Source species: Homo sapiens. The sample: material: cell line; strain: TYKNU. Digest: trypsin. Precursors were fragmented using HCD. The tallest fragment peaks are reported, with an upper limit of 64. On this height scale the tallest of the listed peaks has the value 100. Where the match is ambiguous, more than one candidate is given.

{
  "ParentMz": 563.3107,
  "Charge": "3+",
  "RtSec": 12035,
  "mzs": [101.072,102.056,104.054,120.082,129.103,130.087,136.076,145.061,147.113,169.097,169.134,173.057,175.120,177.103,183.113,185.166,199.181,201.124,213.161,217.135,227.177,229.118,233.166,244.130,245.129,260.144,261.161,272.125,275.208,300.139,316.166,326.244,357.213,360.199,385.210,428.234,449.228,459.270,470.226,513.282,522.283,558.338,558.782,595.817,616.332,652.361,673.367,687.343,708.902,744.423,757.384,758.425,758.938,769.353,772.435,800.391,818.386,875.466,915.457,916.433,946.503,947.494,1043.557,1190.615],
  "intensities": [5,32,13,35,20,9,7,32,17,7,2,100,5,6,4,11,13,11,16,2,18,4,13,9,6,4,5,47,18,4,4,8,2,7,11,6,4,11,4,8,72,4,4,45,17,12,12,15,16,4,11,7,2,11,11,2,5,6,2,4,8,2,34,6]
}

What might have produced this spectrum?
(+43.01)-EVLLFPAMKPEDKK [high, 99%]

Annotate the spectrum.
102.056 Imm-E | 104.054 Imm-M | 120.082 Imm-F | 129.103 y1-H2O | 130.087 y1-NH3 | 145.061 a1 | 147.113 y1 | 169.097 internal PA | 173.057 b1 | 185.166 internal VL-CO | 199.181 internal LL-CO | 213.161 internal VL | 217.135 internal FP-CO | 227.177 internal LL | 233.166 internal LF-CO | 244.130 a2 | 245.129 internal FP | 260.144 y4++ | 261.161 internal LF | 272.125 b2 | 275.208 y2 | 300.139 internal PAM | 316.166 internal FPA | 326.244 internal VLL | 357.213 a3 | 385.210 b3 | 428.234 internal PAMK | 470.226 internal KPED | 513.282 y9-H2O++ | 522.283 y9++ | 595.817 y10++ | 616.332 y5 | 652.361 y11++ | 708.902 y12++ | 744.423 y6 | 875.466 y7 | 946.503 y8 | 1043.557 y9 | 1190.615 y10

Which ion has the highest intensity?
The peak at m/z 173.057 is b1: the first residue (E), charge 1+.